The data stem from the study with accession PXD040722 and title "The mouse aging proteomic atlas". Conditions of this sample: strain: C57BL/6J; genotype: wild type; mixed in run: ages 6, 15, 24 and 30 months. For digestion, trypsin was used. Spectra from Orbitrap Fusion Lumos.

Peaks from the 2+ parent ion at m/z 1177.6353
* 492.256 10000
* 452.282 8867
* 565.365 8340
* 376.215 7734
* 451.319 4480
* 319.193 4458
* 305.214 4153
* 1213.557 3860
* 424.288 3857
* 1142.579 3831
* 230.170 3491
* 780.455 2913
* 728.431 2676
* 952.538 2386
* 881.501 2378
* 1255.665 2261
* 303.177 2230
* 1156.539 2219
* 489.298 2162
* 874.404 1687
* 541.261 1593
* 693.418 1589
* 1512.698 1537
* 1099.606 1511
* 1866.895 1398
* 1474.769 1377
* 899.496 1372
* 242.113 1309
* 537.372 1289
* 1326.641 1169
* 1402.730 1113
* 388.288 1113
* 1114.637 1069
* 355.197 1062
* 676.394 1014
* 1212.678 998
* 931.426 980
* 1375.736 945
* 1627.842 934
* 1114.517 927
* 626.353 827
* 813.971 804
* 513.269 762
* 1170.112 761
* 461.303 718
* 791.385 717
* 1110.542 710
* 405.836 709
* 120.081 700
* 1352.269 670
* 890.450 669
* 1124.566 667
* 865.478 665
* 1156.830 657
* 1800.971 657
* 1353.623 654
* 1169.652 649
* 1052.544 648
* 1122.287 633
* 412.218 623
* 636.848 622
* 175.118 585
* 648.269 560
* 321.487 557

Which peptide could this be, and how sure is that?
1. [TMTpro]-FIYGNQDLFATSQNK[TMTpro] - 0.99

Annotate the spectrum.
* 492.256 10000 ?
* 452.282 8867 b1
* 565.365 8340 b2
* 376.215 7734 ?
* 451.319 4480 y1
* 319.193 4458 ?
* 305.214 4153 tag ion
* 1213.557 3860 ?
* 424.288 3857 a1
* 1142.579 3831 b7
* 230.170 3491 ?
* 780.455 2913 y4
* 728.431 2676 b3
* 952.538 2386 y6
* 881.501 2378 y5
* 1255.665 2261 b8
* 303.177 2230 ?
* 1156.539 2219 ?
* 489.298 2162 ?
* 874.404 1687 ?
* 541.261 1593 ?
* 693.418 1589 y3
* 1512.698 1537 ?
* 1099.606 1511 y7
* 1866.895 1398 ?
* 1474.769 1377 ?
* 899.496 1372 b5
* 242.113 1309 ?
* 537.372 1289 a2
* 1326.641 1169 ?
* 1402.730 1113 b9
* 388.288 1113 ?
* 1114.637 1069 ?
* 355.197 1062 ?
* 676.394 1014 y3-NH3
* 1212.678 998 ?
* 931.426 980 ?
* 1375.736 945 ?
* 1627.842 934 ?
* 1114.517 927 ?
* 626.353 827 ?
* 813.971 804 ?
* 513.269 762 ?
* 1170.112 761 ?
* 461.303 718 ?
* 791.385 717 ?
* 1110.542 710 ?
* 405.836 709 ?
* 120.081 700 immonium F
* 1352.269 670 ?
* 890.450 669 ?
* 1124.566 667 b7-H2O
* 865.478 665 ?
* 1156.830 657 ?
* 1800.971 657 ?
* 1353.623 654 ?
* 1169.652 649 ?
* 1052.544 648 ?
* 1122.287 633 ?
* 412.218 623 ?
* 636.848 622 ?
* 175.118 585 ?
* 648.269 560 ?
* 321.487 557 ?